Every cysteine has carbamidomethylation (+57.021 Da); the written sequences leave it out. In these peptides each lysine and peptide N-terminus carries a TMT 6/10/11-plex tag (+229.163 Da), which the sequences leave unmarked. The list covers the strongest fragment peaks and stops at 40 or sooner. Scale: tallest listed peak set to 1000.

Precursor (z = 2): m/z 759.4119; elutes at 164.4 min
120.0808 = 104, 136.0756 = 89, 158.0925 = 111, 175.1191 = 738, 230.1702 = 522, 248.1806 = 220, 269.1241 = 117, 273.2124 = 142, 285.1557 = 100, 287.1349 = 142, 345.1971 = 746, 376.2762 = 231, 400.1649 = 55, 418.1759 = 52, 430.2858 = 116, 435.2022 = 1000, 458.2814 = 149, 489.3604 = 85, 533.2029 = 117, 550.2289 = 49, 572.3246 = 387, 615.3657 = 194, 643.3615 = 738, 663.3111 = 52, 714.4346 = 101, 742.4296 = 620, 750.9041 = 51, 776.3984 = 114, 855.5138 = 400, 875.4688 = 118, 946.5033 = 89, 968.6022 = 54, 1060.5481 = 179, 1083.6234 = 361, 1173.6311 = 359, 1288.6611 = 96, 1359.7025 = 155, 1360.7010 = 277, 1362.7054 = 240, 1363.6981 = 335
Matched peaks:
y1 +R: 175.1191
y3 +ME: 435.2022
y4 +D: 550.2289
y5 +I: 663.3111
y6 +L: 776.3984
y7 +V: 875.4688
y8 +A: 946.5033
y9 +N: 1060.5481
y10 +I: 1173.6311
b1 +D: 345.1971
b2 +I: 458.2814
b3 +N: 572.3246
b4 +A: 643.3615
b5 +V: 742.4296
b6 +L: 855.5138
b7 +I: 968.6022
b8 +D: 1083.6234
y1-17: 158.0925
y2-17: 287.1349
y3-17: 418.1759
y4-17: 533.2029
a2: 430.2858
a4: 615.3657
a5: 714.4346
precursor-17^2: 750.9041
NAV internal: 285.1557
tag ion: 230.1702
Top hit: DINAVLIDMER
Certainty: 0.99
Modifications: only the fixed ones
Chemical formula: C62[13C]4H113N16[15N]O21S
Precursor mass error: -2.0 ppm
Intensity explained: 78%
Bonds covered: 9 of 10
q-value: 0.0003
Organism: Homo sapiens
Order not shown by the fragments: M9-E10

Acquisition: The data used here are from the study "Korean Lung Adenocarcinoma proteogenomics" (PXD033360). The sample is from Homo sapiens. Conditions of this sample: material: lung tissue; clinical group: never-smoker lung adenocarcinoma without EGFR or ALK alteration; extract: tryptic peptides, high-pH reversed-phase fraction, global proteome; fraction: 12. Peptides were produced with trypsin as the protease. Instrument: Q Exactive; fragmentation: HCD.